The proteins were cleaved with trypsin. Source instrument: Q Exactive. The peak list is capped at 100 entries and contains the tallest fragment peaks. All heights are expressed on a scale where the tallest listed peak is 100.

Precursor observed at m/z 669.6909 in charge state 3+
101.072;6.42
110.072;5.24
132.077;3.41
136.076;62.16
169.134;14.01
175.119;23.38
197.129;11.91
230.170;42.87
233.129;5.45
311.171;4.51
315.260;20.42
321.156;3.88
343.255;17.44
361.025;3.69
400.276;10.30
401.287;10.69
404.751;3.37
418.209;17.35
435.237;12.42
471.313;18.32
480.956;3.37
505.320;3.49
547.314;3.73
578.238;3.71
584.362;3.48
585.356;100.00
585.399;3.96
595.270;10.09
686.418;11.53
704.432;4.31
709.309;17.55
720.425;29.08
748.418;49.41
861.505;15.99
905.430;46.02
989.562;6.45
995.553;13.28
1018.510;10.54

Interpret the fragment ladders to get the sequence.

The neutral mass is 2006.051 Da for the 3+ precursor at m/z 669.6909.

y series, read from the C-terminus, beginning at water plus a proton (19.018):
y1 175.119: +156.101 = R
y3 435.237: +260.118 = a gap (could be L/I + M(+15.99), or P + Y, in either order)
y4 595.270: +160.033 = C(+57.02)
y5 709.309: +114.039 = N
y7 905.430: +196.121 = a gap (could be P + V, in either order)
y8 1018.510: +113.080 = L/I
Between the last y ion and the whole peptide (MH+): 988.55 = a stretch of undetermined residues

From a start of one proton (1.007), the b ions read from the N-terminal end:
b1 343.255: +342.248 = L/I with the terminal +229.16
b2 400.276: +57.021 = G
b3 471.313: +71.037 = A
b4 585.356: +114.043 = N
b5 748.418: +163.062 = Y
b6 861.505: +113.087 = L/I
b7 989.562: +128.057 = Q

These singly charged ions give only part of the sequence: (+229.16)-LGANYLQL<196.121>NC(+57.02)<260.118>R. Mass does not tell L from I, so L stands for either.

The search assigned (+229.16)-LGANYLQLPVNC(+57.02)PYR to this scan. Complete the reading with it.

PV accounts for the 196.121 gap (calc. 196.121).
PY accounts for the 260.118 gap (calc. 260.116).
The whole peptide comes to 2006.061 Da, against 2006.051 measured.

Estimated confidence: secure, 99%
Annotated peaks: imm Q 101.072; imm Y 136.076; PV-CO internal 169.134; y1 175.119; PV internal 197.129; tag ion 230.170; PVN internal 311.171; a1 315.260; y2-NH3 321.156; b1 343.255; b2 400.276; y3-NH3 418.209; y3 435.237; b3 471.313; y4-NH3 578.238; b4 585.356; y4 595.270; y5 709.309; a5 720.425; b5 748.418; b6 861.505; y7 905.430; b7 989.562; y8 1018.510